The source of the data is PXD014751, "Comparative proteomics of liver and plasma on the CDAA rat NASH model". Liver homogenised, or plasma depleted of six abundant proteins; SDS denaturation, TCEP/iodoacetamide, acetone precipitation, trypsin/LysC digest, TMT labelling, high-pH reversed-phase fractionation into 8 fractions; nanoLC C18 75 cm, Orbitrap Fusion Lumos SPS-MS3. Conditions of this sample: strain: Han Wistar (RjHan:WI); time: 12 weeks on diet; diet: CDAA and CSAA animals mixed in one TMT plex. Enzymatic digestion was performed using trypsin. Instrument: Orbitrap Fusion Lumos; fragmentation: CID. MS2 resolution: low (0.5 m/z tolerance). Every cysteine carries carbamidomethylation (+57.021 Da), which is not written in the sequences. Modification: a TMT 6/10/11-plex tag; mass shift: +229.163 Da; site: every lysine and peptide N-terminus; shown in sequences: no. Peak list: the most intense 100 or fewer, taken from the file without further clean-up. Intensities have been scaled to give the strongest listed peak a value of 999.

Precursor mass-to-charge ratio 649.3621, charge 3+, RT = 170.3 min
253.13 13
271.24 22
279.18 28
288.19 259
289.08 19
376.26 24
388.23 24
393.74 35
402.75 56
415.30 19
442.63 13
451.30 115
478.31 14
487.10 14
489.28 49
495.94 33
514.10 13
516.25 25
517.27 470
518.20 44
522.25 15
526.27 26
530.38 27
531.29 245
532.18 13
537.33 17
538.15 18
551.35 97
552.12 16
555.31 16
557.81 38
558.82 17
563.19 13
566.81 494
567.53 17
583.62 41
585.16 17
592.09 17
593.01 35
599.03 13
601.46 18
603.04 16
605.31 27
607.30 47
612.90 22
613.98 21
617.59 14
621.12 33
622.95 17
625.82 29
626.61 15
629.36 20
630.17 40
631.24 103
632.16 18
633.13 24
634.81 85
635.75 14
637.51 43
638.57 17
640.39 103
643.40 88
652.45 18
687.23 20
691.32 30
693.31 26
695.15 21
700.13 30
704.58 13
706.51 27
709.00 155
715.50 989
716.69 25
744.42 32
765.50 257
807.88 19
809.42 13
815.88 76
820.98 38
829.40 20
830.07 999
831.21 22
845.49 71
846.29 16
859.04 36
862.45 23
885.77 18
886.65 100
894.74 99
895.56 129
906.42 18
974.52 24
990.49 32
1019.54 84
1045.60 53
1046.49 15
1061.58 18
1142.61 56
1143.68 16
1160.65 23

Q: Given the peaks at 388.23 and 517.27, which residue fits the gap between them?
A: The gap equals 129.04 and corresponds to glutamate (E), which has a residue mass of 129.04.

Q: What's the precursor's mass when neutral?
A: 1945.064 Da. Working: subtract the proton mass 1.00728 from the m/z, then multiply by 3.

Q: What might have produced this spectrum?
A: SAEIRDAETTLLELR
Estimated probability: 99%
Alternative assignments: none

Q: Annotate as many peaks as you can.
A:
m/z 288.19: y2
m/z 530.38: y4
m/z 643.40: y5
m/z 744.42: y6
m/z 845.49: y7
m/z 974.52: y8
m/z 1045.60: y9
m/z 1160.65: y10
m/z 715.50: y12 2+
m/z 388.23: b2
m/z 517.27: b3
m/z 393.74: b5 2+
m/z 451.30: b6 2+
m/z 551.35: b8 2+
m/z 709.00: b11 2+
m/z 765.50: b12 2+
m/z 830.07: b13 2+
m/z 886.65: b14 2+
m/z 1142.61: y10-H2O
m/z 489.28: a3
m/z 518.20: b3 iso1
m/z 1046.49: y9 iso1
m/z 1143.68: y10-H2O iso1